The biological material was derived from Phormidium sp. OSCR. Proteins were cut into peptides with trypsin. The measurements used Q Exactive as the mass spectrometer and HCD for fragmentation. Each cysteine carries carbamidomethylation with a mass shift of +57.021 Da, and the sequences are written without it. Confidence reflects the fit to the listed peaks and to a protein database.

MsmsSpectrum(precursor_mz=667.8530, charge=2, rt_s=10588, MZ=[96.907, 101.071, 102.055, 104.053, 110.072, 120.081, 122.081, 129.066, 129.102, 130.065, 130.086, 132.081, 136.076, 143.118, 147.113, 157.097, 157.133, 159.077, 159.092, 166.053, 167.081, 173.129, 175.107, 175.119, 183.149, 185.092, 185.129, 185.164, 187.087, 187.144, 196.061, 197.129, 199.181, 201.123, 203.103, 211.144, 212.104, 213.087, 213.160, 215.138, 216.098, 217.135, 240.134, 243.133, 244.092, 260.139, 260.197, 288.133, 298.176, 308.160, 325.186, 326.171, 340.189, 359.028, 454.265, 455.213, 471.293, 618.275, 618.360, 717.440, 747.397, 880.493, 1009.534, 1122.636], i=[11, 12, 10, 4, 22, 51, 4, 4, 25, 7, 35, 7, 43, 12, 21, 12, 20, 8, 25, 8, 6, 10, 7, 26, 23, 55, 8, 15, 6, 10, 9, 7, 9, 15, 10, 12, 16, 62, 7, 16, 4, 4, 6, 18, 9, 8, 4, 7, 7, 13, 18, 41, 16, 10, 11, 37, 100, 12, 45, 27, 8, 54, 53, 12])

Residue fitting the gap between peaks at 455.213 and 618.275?
Subtraction gives 163.062, which matches the residue mass of tyrosine (Y) (163.063).

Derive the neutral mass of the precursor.
M = (m/z − 1.00728) × 2 = 1333.691 Da.

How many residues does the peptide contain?
Length: 11 residues.

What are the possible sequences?
* DPIEYVFPNIK (confidence 99%)

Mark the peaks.
147.11 [y1+]; 260.20 [y2+]; 471.29 [y4+]; 618.36 [y5+]; 880.49 [y7+]; 1009.53 [y8+]; 213.09 [b2+]; 326.17 [b3+]; 455.21 [b4+]; 618.28 [b5+]; 129.10 [y1-H2O+]; 130.09 [y1-NH3+]; 454.27 [y4-NH3+]; 308.16 [b3-H2O+]; 185.09 [a2+]; 298.18 [a3+]; 183.15 [int. PI-CO]; 211.14 [int. PI]; 212.10 [int. PN]; 215.14 [int. IE-CO]; 243.13 [int. IE]; 325.19 [int. PNI]; 340.19 [int. PIE]; 102.06 [Imm-E]; 120.08 [Imm-F]; 136.08 [Imm-Y]